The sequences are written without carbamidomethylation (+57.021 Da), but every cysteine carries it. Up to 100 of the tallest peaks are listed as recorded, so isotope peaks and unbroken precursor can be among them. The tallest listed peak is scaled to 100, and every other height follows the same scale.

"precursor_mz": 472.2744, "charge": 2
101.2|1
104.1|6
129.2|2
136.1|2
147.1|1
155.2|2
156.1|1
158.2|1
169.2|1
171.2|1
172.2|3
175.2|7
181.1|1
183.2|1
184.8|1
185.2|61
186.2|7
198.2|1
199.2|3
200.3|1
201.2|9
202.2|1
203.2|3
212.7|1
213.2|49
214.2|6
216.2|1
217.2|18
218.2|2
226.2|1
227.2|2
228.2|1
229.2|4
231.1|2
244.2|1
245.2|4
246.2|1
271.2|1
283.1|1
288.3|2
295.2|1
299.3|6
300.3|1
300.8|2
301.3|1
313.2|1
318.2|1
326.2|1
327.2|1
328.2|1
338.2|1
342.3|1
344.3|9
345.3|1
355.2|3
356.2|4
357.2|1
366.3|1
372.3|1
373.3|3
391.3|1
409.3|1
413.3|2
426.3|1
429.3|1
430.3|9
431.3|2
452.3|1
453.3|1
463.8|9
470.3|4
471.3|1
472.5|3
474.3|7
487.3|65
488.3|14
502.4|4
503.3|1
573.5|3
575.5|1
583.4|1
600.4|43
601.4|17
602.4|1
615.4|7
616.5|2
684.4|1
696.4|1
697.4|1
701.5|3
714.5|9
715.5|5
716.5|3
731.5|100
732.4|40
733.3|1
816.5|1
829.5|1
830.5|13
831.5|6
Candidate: IVMIGGPTR, very high
Calculated mass: 942.5321 Da
Intensity explained: 73%
Cleavages seen: 7 of 8
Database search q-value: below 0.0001
Source protein: Chaperone protein DnaK (dnaK, A9A135)
Residues: 314-322
Taxon: Nitrosopumilus maritimus
Order not shown by the fragments: P7-T8
Annotation: [(175.2, "y1"), (373.3, "y3"), (430.3, "y4"), (487.3, "y5"), (600.4, "y6"), (731.5, "y7"), (830.5, "y8"), (213.2, "b2"), (344.3, "b3"), (355.2, "y3-H2O"), (356.2, "y3-NH3"), (413.3, "y4-NH3"), (714.5, "y7-NH3"), (185.2, "a2"), (104.1, "imm. M"), (357.2, "y3-NH3 13C"), (431.3, "y4 13C"), (488.3, "y5 13C"), (601.4, "y6 13C"), (715.5, "y7-NH3 13C"), (732.4, "y7 13C"), (831.5, "y8 13C")]

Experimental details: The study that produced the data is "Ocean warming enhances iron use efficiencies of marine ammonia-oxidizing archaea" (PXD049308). Organism: Nitrosopumilus maritimus SCM1. Recorded for this sample: strain: SCM1; material: whole cells; medium: trace metal clean medium with 1 mM ammonia. Peptides were produced with trypsin as the protease. Instrument = Orbitrap Fusion. MS2 resolution: low (0.5 m/z tolerance).